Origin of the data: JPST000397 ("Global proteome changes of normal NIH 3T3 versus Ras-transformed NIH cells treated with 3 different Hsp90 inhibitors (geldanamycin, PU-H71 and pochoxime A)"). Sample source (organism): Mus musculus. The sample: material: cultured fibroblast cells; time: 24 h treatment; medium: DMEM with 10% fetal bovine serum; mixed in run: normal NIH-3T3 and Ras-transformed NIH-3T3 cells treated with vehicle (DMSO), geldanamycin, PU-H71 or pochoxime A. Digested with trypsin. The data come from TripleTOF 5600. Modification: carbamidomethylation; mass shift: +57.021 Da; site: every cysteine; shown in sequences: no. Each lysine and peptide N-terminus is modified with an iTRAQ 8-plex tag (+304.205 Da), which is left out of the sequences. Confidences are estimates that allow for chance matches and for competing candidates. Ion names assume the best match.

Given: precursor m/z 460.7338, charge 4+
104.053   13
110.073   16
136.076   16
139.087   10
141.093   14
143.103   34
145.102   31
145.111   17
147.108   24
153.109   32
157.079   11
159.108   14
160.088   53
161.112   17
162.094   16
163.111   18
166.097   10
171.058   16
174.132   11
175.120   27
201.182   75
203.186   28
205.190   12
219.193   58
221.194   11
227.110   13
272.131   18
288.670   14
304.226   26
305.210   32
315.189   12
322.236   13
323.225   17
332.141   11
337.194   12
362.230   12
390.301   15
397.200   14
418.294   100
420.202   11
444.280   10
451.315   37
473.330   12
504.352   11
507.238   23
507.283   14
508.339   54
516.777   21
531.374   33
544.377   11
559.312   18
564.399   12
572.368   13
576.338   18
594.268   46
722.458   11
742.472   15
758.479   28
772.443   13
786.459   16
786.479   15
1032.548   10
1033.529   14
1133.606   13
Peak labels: y1 175.120, y3 420.202, y4 507.238, y5 594.268, b2 576.338, b2++ 288.670, b3++ 337.194, b4 786.479, b6 1032.548, b6++ 516.777, b7 1133.606, y2-NH3 272.131, b2-NH3 559.312, a4 758.479, immonium M 104.053
Candidate: RDPLMDTLSSMNR (confidence 90%)
Mods: only the fixed ones
Formula: C68[13C]7H130N23[15N]O25S2
Precursor error: -12.2 ppm
Intensity explained: 21%
Bonds covered: 9 of 12
Taxon: Mus musculus
Order not fixed by the main ion series: R1-D2, M5-D6, M11-N12